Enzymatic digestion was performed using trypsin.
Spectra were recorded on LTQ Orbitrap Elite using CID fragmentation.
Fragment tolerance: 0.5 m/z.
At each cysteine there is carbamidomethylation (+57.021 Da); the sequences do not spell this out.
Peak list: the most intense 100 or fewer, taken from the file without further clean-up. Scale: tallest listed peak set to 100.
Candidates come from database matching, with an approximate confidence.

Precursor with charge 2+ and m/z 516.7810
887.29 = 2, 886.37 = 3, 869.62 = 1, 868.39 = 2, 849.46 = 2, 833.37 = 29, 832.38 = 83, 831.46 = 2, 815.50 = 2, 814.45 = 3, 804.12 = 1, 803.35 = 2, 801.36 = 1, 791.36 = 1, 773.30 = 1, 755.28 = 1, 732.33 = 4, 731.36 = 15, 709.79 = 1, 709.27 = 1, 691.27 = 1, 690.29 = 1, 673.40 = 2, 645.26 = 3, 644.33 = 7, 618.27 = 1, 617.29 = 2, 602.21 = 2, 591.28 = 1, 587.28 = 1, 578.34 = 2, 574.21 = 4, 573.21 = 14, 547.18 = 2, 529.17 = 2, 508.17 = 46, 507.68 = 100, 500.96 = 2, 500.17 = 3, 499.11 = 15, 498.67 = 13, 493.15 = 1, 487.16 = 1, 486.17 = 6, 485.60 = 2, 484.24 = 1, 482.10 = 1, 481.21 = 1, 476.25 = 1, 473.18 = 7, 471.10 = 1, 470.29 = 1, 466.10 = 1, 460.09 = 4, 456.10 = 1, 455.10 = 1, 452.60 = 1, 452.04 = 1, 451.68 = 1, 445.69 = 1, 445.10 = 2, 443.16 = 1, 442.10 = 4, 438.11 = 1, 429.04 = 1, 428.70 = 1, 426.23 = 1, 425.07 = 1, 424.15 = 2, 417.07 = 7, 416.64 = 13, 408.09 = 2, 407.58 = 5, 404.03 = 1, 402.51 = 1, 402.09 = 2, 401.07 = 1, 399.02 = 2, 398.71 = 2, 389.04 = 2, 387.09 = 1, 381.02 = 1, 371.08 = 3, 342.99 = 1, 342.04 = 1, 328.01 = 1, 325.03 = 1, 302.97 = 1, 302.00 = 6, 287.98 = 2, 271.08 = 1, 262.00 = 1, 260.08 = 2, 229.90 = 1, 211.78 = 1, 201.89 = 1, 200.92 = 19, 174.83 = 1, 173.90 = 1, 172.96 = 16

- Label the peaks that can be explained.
  a2 172.96, b2 200.92, y2 260.08, b3 302.00, y8 2+ 416.64, b5-H2O 442.10, b5-H2O 13C 443.16, b5 460.09, y4 486.17, y4 13C 487.16, prec-H2O 2+ 507.68, b6-H2O 529.17, y5 573.21, y5 13C 574.21, y7 731.36, y7 13C 732.33, y8-H2O 814.45, y8 832.38, y8 13C 833.37, b9 886.37, b9 13C 887.29

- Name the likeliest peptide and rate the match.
  TVTSASPEIK
Match probability: 0.99

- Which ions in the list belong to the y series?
  y2, y4, y5, y7 and y8.

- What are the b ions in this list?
  b2, b3, b5 and b9.

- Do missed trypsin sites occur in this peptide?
  None present.